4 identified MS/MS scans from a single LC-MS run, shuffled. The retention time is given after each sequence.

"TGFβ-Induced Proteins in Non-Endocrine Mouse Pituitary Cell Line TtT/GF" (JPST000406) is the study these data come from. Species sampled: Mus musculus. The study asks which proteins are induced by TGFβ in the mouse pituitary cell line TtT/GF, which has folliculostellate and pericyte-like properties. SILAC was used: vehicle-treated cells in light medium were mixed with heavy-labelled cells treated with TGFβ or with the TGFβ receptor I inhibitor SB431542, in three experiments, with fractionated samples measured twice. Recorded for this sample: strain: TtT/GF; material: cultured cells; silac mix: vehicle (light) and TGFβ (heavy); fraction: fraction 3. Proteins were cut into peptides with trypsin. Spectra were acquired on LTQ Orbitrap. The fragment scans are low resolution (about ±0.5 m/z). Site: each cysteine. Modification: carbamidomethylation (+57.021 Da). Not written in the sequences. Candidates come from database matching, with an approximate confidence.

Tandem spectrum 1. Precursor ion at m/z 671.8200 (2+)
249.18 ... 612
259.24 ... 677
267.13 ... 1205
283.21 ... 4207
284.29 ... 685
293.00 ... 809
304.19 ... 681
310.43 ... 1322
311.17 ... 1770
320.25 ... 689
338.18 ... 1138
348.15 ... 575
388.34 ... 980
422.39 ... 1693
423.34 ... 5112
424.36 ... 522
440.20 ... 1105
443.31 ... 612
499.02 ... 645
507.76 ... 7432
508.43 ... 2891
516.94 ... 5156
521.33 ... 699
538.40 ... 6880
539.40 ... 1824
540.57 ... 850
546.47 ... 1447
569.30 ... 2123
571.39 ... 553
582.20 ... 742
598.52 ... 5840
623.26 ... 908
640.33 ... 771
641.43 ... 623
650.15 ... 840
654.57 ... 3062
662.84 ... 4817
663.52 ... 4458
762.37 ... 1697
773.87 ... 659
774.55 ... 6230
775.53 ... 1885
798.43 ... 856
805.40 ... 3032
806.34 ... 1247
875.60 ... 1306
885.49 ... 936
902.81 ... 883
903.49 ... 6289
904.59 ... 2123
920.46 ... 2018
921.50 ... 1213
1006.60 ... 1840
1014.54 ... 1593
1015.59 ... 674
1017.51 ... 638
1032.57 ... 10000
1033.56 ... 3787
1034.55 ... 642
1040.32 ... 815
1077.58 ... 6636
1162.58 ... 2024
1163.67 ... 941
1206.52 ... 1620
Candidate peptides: {"FYEEVHDLER[+6.0201]": "very strong"}
Marked peaks:
423.34	y3
538.40	y4
338.18	y5++
774.55	y6
903.49	y7
1032.57	y8
516.94	y8++
598.52	y9++
311.17	b2
440.20	b3
569.30	b4
805.40	b6
920.46	b7
1162.58	b9
521.33	y4-NH3
885.49	y7-H2O
443.31	y7-H2O++
1014.54	y8-H2O
422.39	b3-H2O
283.21	a2
640.33	a5
662.84	prec-H2O++
424.36	y3 isotope
539.40	y4 isotope
775.53	y6 isotope
806.34	b6 isotope
904.59	y7 isotope
921.50	b7 isotope
1163.67	b9 isotope
tR = 37.3 min

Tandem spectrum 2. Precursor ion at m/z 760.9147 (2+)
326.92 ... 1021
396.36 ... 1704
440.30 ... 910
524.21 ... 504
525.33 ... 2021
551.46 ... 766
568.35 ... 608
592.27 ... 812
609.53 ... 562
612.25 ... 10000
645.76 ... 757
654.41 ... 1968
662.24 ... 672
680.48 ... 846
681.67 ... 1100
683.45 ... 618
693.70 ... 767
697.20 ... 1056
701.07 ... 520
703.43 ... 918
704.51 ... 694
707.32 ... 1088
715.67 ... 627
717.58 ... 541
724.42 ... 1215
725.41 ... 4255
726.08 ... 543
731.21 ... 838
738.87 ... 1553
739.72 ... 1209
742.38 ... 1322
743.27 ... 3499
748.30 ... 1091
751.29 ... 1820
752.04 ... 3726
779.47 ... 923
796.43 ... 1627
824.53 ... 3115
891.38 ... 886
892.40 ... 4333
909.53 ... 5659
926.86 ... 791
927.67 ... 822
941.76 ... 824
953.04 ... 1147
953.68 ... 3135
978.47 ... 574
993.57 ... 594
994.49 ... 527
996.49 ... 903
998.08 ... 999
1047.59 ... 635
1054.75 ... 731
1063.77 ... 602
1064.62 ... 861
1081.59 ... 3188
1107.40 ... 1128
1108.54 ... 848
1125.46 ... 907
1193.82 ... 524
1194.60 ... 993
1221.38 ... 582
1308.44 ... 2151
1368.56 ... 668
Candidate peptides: {"IVNLQEVLSENEK[+6.0201]": "very strong"}
Marked peaks:
396.36	y3
525.33	y4
612.25	y5
725.41	y6
824.53	y7
953.68	y8
1081.59	y9
1194.60	y10
1308.44	y11
440.30	b4
568.35	b5
697.20	b6
796.43	b7
909.53	b8
996.49	b9
1125.46	b10
1368.56	b12
707.32	y6-H2O
1064.62	y9-NH3
551.46	b5-NH3
680.48	b6-NH3
779.47	b7-NH3
978.47	b9-H2O
752.04	prec-H2O++
tR = 67.5 min

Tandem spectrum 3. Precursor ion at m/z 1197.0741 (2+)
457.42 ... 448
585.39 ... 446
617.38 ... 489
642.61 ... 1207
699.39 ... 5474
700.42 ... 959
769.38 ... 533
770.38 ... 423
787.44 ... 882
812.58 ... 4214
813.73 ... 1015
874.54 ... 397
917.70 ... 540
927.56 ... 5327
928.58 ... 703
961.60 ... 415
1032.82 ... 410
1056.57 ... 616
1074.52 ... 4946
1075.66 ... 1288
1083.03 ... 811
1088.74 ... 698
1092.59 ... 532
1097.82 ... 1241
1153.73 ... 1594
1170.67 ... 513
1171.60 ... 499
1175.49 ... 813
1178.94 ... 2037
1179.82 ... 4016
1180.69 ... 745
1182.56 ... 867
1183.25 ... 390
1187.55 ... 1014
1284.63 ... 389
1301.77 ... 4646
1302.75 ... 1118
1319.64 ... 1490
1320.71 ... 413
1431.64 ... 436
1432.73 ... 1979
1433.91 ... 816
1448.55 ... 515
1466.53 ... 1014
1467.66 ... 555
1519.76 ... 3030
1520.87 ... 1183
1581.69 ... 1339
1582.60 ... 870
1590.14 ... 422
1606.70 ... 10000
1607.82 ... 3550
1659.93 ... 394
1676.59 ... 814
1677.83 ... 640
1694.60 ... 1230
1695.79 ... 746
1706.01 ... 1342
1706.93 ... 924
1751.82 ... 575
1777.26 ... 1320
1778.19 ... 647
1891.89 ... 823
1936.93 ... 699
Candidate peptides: {"AQSSQDAVSSMNLFDLGGQYLR[+6.0201]": "very strong"}
Marked peaks:
457.42	y3
585.39	y4
699.39	y6
812.58	y7
927.56	y8
1074.52	y9
1187.55	y10
1301.77	y11
1432.73	y12
1519.76	y13
1606.70	y14
1706.01	y15
1891.89	y17
1097.82	y20++
617.38	b6
787.44	b8
874.54	b9
961.60	b10
1092.59	b11
1319.64	b13
1466.53	b14
1581.69	b15
1694.60	b16
1751.82	b17
1936.93	b19
1056.57	y9-H2O
1170.67	y10-NH3
1284.63	y11-NH3
1088.74	y20-H2O++
769.38	b8-H2O
1448.55	b14-H2O
1676.59	b16-H2O
642.61	y5 or y11-H2O++
700.42	y6 isotope
813.73	y7 isotope
928.58	y8 isotope
1075.66	y9 isotope
1302.75	y11 isotope
1320.71	b13 isotope
1433.91	y12 isotope
1467.66	b14 isotope
1520.87	y13 isotope
1582.60	b15 isotope
1607.82	y14 isotope
1695.79	b16 isotope
1706.93	y15 isotope
tR = 94.2 min

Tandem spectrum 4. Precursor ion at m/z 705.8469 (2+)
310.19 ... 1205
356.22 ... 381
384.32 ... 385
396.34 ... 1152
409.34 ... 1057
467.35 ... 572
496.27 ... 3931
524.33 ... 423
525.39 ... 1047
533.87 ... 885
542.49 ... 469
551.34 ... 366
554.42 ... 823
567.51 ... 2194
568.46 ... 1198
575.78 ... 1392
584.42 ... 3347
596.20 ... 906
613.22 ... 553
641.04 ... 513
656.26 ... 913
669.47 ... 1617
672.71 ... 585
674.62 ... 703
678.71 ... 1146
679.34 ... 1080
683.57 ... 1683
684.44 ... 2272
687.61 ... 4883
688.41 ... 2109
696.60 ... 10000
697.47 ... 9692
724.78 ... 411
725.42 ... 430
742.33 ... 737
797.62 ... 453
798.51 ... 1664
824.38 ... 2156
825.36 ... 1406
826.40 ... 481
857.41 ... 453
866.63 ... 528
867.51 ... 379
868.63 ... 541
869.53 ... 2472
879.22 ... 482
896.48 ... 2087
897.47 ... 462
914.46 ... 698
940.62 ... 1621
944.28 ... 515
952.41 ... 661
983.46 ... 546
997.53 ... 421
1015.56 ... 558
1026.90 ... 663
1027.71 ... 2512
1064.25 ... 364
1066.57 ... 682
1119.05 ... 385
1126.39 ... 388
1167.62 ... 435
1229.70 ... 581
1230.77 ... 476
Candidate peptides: {"VANVSAAEDSASQR[+6.0201]": "very strong"}
Marked peaks:
396.34	y3
467.35	y4
554.42	y5
669.47	y6
798.51	y7
869.53	y8
940.62	y9
1027.71	y10
384.32	b4
542.49	b6
857.41	b9
1015.56	b11
524.33	b6-H2O
525.39	b6-NH3
725.42	b8-NH3
997.53	b11-H2O
696.60	prec-H2O++
tR = 27.3 min